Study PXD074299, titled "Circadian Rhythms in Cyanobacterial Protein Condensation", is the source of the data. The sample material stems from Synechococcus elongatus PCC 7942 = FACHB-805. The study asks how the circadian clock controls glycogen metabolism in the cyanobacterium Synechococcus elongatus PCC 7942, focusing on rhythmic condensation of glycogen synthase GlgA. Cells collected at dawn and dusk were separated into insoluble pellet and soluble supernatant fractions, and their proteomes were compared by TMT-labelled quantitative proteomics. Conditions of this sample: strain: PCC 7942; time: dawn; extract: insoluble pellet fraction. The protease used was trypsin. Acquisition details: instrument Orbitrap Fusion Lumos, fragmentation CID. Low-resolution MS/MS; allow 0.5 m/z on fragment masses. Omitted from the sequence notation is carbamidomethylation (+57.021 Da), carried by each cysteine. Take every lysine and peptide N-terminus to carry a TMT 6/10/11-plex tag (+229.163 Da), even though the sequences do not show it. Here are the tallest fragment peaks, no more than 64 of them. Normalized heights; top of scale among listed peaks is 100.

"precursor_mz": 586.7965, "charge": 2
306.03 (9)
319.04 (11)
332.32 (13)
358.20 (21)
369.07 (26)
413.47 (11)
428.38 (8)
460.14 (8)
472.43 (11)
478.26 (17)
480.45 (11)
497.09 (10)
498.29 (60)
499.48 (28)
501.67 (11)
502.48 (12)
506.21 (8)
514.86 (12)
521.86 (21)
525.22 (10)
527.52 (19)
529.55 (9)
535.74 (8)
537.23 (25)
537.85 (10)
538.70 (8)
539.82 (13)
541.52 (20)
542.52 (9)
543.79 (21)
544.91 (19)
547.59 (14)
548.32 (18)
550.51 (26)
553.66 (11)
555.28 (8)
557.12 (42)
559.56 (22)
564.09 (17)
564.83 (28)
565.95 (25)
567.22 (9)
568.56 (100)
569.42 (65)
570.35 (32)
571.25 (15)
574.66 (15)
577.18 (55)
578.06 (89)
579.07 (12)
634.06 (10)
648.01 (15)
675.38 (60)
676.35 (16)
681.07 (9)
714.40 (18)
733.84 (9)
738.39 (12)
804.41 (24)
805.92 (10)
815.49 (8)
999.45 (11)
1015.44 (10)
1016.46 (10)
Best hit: QTTDEHGR
How sure: 0.95
Modifications: only the fixed ones; Elemental formula: C44[13C]4H78N15[15N]O18; Monoisotopic mass: 1171.5785 Da; Error: -0.0 ppm; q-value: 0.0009; Neutral mass: 1171.578 Da; Order taken from the database: T3-D4, H6-R8
Explained peaks:
306.03 (9) [?]
319.04 (11) [?]
332.32 (13) [?]
358.20 (21) [b1]
369.07 (26) [?]
413.47 (11) [?]
428.38 (8) [?]
460.14 (8) [?]
472.43 (11) [?]
478.26 (17) [?]
480.45 (11) [?]
497.09 (10) [?]
498.29 (60) [y4]
499.48 (28) [?]
501.67 (11) [?]
502.48 (12) [?]
506.21 (8) [?]
514.86 (12) [?]
521.86 (21) [?]
525.22 (10) [?]
527.52 (19) [?]
529.55 (9) [?]
535.74 (8) [?]
537.23 (25) [?]
537.85 (10) [?]
538.70 (8) [?]
539.82 (13) [?]
541.52 (20) [?]
542.52 (9) [?]
543.79 (21) [?]
544.91 (19) [?]
547.59 (14) [?]
548.32 (18) [?]
550.51 (26) [?]
553.66 (11) [?]
555.28 (8) [?]
557.12 (42) [?]
559.56 (22) [?]
564.09 (17) [?]
564.83 (28) [?]
565.95 (25) [?]
567.22 (9) [?]
568.56 (100) [?]
569.42 (65) [?]
570.35 (32) [?]
571.25 (15) [?]
574.66 (15) [?]
577.18 (55) [?]
578.06 (89) [parent-H2O(2+)]
579.07 (12) [?]
634.06 (10) [?]
648.01 (15) [?]
675.38 (60) [b4]
676.35 (16) [b4+i]
681.07 (9) [?]
714.40 (18) [y6]
733.84 (9) [?]
738.39 (12) [?]
804.41 (24) [b5]
805.92 (10) [?]
815.49 (8) [y7]
999.45 (11) [?]
1015.44 (10) [?]
1016.46 (10) [?]